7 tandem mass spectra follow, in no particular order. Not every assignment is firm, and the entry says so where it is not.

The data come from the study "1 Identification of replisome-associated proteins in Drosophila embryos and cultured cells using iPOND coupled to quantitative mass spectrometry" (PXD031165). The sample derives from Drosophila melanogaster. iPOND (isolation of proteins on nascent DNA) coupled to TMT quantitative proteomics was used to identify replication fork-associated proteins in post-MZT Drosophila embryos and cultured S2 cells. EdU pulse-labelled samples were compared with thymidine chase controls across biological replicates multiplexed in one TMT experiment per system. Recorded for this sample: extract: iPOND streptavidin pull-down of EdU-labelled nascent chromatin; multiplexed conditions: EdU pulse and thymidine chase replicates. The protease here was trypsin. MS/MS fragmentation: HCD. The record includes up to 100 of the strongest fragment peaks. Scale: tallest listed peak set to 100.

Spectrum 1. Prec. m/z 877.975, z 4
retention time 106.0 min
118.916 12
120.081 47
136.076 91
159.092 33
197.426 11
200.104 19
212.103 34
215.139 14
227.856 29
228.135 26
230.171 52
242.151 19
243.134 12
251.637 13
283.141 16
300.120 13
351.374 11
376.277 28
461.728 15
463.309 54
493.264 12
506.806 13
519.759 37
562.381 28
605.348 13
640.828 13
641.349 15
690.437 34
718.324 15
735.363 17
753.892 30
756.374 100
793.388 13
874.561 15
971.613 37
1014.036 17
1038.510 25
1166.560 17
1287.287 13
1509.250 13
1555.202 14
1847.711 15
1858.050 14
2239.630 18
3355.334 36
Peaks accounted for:
mz,ion
120.081,immonium F
230.171,cleaved tag
283.141,PNA internal
376.277,y1
463.309,y2
562.381,y3
641.349,b4
690.437,y4
756.374,b5
874.561,y6
971.613,y7
1038.510,b8
1166.560,b9
Best candidate: (tmt)-AQPDDPNAQLNLIEAAEQFIEPALQVSK(tmt) selected as M+1
Estimated probability: 90%
Modified residues: a TMT 6/10/11-plex tag on the N-terminus and a TMT 6/10/11-plex tag on K28; Theoretical neutral mass: 3506.8663 Da; Share of listed intensity explained: 42%; Measured neutral mass: 3507.871 Da (M+1 peak)

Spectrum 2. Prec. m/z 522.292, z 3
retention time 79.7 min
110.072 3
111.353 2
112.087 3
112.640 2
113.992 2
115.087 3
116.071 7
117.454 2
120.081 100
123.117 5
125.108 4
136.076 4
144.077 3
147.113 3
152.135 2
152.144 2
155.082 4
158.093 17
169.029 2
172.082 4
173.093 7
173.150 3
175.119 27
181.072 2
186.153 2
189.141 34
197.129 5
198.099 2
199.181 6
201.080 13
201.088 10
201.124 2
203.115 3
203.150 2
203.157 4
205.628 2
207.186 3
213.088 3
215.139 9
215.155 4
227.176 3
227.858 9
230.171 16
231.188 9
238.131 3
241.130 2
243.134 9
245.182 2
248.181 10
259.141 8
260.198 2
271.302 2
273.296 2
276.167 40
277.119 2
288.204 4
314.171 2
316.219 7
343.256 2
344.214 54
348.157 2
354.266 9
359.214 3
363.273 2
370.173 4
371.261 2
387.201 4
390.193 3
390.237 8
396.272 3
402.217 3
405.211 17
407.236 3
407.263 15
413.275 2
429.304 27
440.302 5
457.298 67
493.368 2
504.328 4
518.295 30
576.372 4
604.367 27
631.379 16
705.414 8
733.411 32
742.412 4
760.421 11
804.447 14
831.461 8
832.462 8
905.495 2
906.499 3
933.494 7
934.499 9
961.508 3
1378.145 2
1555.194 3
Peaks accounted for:
mz,ion
112.087,immonium R-NH3
120.081,immonium F
158.093,y1-NH3
173.093,EA-CO internal
175.119,y1
199.181,LL-CO internal
201.088,EA internal
215.139,EL-CO internal
227.176,LL internal
230.171,cleaved tag
243.134,EL internal
259.141,y2-NH3
276.167,y2
277.119,FE internal
314.171,AEL internal
316.219,a1
344.214,b1
348.157,FEA internal
387.201,y3-H2O
405.211,y3
429.304,a2
457.298,b2
518.295,y4
576.372,a3
604.367,b3
631.379,y5
705.414,a4
733.411,b4
742.412,y6-H2O
760.421,y6
804.447,b5
831.461,y7
832.462,y7 isotope
905.495,a6
906.499,a6 isotope
933.494,b6
934.499,b6 isotope
Best candidate: (tmt)-NIFEAELLETR selected as M+1
Estimated probability: 99%
Modified residues: a TMT 6/10/11-plex tag on the N-terminus; Theoretical neutral mass: 1562.8507 Da; Share of listed intensity explained: 71%; Measured neutral mass: 1563.854 Da (M+1 peak)

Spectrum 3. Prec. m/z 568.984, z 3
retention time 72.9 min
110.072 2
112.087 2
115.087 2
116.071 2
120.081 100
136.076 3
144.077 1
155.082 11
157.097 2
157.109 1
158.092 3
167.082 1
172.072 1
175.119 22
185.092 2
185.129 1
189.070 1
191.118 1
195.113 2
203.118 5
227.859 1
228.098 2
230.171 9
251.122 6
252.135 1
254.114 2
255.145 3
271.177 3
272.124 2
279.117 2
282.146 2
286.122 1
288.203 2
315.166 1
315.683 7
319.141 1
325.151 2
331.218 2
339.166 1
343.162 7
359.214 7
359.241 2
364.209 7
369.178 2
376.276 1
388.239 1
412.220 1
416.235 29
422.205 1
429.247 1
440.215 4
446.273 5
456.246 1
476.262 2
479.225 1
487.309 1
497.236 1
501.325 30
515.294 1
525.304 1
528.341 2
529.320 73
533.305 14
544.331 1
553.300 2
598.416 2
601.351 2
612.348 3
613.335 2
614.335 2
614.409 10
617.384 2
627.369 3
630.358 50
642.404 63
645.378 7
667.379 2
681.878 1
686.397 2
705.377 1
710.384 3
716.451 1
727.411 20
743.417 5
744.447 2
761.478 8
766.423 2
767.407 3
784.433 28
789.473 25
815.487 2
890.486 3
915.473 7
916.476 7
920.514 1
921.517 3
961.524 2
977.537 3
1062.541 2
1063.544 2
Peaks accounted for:
mz,ion
112.087,immonium R-NH3
120.081,immonium F
155.082,GP internal
157.097,PS-CO internal
157.109,y1-H2O
158.092,y1-NH3
167.082,PS-H2O internal
175.119,y1
185.092,PS internal
185.129,AI internal
189.070,MG internal
195.113,PP internal
230.171,cleaved tag
251.122,FM-CO internal
252.135,GPP internal
254.114,PSS-H2O internal
271.177,y2-NH3
272.124,PSS internal
279.117,FM internal
282.146,PPS internal
286.122,MGP internal
288.203,y2
315.683,y6++
331.218,a1
339.166,GPPS internal
343.162,PSSA internal
359.214,b1
359.241,y3
364.209,y7++
369.178,PPSS internal
388.239,a2
416.235,b2
429.247,y4-NH3
440.215,PPSSA internal
446.273,y4
456.246,PSSAI internal
501.325,a3
515.294,y5-H2O
529.320,b3
533.305,y5
553.300,PPSSAI internal
612.348,y6-H2O
613.335,y6-NH3
614.335,y6-NH3 isotope
614.409,a4
630.358,y6
642.404,b4
710.384,y7-NH3
727.411,y7
761.478,a5
766.423,y8-H2O
767.407,y8-NH3
784.433,y8
789.473,b5
915.473,y9
916.476,y9 isotope
920.514,b6
921.517,b6 isotope
977.537,b7
1062.541,y10
1063.544,y10 isotope
Best candidate: (tmt)-EGIIFMGPPSSAIR selected as M+1
Estimated probability: 99%
Modified residues: a TMT 6/10/11-plex tag on the N-terminus; Theoretical neutral mass: 1702.9279 Da; Share of listed intensity explained: 89%; Measured neutral mass: 1703.930 Da (M+1 peak)

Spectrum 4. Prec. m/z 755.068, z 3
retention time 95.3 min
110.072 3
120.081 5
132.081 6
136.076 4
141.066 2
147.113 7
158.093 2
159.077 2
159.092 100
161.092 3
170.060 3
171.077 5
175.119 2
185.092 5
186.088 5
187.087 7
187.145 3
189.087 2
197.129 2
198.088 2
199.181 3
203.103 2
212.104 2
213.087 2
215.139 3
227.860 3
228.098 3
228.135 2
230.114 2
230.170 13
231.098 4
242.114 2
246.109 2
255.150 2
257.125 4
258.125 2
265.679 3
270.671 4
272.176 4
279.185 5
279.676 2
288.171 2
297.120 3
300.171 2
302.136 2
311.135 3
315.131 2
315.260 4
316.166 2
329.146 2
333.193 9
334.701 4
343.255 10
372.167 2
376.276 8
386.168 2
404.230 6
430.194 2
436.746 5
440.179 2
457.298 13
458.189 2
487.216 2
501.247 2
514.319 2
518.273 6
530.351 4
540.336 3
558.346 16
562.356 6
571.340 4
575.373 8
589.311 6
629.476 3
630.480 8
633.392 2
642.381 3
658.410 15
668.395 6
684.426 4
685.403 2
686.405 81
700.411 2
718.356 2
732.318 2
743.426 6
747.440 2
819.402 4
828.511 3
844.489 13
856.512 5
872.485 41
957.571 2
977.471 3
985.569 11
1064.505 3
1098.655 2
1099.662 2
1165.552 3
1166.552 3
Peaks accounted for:
mz,ion
110.072,immonium H
120.081,immonium F
158.093,y1-NH3
175.119,y1
230.170,cleaved tag
316.166,y3-NH3
333.193,y3
718.356,y6
819.402,y7
844.489,b5
957.571,b6
Best candidate: (tmt)-ELMQILSQDRTTHFGTR selected as M+1
Estimated probability: 45%
Measured neutral mass: 2262.182 Da (M+1 peak)

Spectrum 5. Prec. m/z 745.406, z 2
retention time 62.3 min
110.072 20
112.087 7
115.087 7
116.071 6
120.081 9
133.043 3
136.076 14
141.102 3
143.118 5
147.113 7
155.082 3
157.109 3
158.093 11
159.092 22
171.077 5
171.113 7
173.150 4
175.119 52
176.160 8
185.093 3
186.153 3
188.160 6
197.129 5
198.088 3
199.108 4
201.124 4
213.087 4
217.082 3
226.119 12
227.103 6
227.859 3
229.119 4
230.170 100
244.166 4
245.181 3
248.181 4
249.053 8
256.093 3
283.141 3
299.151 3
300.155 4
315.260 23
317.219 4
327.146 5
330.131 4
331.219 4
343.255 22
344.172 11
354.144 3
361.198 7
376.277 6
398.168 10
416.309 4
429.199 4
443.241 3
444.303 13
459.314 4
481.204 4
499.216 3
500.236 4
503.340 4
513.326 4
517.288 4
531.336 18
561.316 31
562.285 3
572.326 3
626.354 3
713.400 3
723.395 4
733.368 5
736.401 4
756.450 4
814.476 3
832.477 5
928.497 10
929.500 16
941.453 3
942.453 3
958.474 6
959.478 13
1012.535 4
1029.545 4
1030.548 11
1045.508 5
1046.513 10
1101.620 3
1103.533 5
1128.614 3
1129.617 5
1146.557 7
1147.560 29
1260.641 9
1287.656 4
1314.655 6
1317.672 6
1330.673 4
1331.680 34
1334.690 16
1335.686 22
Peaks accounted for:
mz,ion
112.087,immonium R-NH3
157.109,y1-H2O
158.093,y1-NH3
159.092,immonium W
175.119,y1
230.170,cleaved tag
283.141,PQG internal
315.260,a1
343.255,b1
344.172,y2-NH3
361.198,y2
398.168,PQGD internal
416.309,a2
443.241,y3-NH3
444.303,b2
499.216,PQGDT internal
503.340,a3
513.326,b3-H2O
531.336,b3
561.316,y4
733.368,y6
756.450,b5
928.497,b7
929.500,b7 isotope
941.453,y8-NH3
942.453,y8-NH3 isotope
958.474,y8
959.478,y8 isotope
1029.545,b8
1030.548,b8 isotope
1045.508,y9
1046.513,y9 isotope
1128.614,b9
1129.617,b9 isotope
1146.557,y10
1147.560,y10 isotope
Best candidate: (tmt)-ITSPQGDTVWR selected as M+1
Estimated probability: 99%
Modified residues: a TMT 6/10/11-plex tag on the N-terminus; Theoretical neutral mass: 1487.7935 Da; Share of listed intensity explained: 56%; Measured neutral mass: 1488.797 Da (M+1 peak)

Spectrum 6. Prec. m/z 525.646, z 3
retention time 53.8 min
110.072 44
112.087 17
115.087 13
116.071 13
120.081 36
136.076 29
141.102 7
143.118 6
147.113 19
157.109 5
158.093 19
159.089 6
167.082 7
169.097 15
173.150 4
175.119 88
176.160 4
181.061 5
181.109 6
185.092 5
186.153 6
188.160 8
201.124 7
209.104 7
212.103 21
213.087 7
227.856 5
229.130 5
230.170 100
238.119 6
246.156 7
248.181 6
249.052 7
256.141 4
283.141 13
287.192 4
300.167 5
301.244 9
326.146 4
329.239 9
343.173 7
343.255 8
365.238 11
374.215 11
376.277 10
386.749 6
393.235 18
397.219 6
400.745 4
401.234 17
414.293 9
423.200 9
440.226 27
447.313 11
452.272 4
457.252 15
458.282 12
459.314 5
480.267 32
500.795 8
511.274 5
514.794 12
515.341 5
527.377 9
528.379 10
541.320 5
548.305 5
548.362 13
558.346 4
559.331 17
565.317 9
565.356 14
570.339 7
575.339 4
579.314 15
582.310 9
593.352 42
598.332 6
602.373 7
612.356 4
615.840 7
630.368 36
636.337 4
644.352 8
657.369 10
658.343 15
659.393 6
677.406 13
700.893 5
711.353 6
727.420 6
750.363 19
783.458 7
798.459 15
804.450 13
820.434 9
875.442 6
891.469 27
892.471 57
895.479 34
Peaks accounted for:
mz,ion
230.170,cleaved tag
301.244,a1
329.239,b1
447.313,y2
458.282,b2
541.320,b3-H2O
548.362,y3
559.331,b3
602.373,a4
612.356,b4-H2O
630.368,b4
659.393,y4-H2O
677.406,y4
727.420,b5
798.459,b6
Best candidate: (tmt)-VETAPAVETK(tmt)A selected as M+1
Estimated probability: 90%
Modified residues: a TMT 6/10/11-plex tag on the N-terminus and a TMT 6/10/11-plex tag on K10; Theoretical neutral mass: 1572.9129 Da; Share of listed intensity explained: 20%; Measured neutral mass: 1573.916 Da (M+1 peak)

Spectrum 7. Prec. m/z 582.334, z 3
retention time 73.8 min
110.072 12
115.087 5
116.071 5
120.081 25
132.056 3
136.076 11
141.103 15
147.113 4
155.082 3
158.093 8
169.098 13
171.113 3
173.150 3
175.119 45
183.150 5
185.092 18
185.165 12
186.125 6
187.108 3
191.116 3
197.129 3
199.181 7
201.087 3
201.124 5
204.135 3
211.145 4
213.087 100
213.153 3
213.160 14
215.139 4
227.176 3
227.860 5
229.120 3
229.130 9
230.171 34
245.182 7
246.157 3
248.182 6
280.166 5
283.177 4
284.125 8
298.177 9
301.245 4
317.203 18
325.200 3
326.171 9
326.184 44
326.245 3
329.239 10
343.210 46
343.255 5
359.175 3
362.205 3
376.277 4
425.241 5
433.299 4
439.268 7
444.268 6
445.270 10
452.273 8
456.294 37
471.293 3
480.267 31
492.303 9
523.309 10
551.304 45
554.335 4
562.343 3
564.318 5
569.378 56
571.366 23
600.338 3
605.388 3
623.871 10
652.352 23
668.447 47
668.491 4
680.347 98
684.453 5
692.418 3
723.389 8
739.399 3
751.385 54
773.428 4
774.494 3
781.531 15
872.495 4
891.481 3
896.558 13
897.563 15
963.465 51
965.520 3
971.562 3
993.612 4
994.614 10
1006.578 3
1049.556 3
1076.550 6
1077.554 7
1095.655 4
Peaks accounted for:
mz,ion
136.076,immonium Y
141.103,AP-CO internal
158.093,y1-NH3
169.098,AP internal
175.119,y1
183.150,LP-CO internal
185.092,PD-CO internal
185.165,IV-CO internal
199.181,LL-CO internal
201.087,AE internal
201.124,DI-CO internal
211.145,LP internal
213.087,PD internal
213.160,IV internal
227.176,LL internal
229.120,DI internal
229.130,y2-NH3
230.171,cleaved tag
246.157,y2
284.125,APD internal
317.203,b1
325.200,y3-H2O
326.171,PDI internal
326.184,y3-NH3
326.245,IVL internal
343.210,y3
425.241,PDIV internal
439.268,y4-NH3
452.273,a2
456.294,y4
480.267,b2
523.309,a3
551.304,b3
569.378,y5
652.352,a4
668.447,y6
680.347,b4
723.389,a5
751.385,b5
781.531,y7
872.495,parent++
896.558,y8
897.563,y8 isotope
963.465,b7
993.612,y9
994.614,y9 isotope
1076.550,b8
1077.554,b8 isotope
Best candidate: (tmt)-SYAEAPDIVLLPAR selected as M+1
Estimated probability: 99%
Modified residues: a TMT 6/10/11-plex tag on the N-terminus; Theoretical neutral mass: 1742.9770 Da; Share of listed intensity explained: 78%; Measured neutral mass: 1743.980 Da (M+1 peak)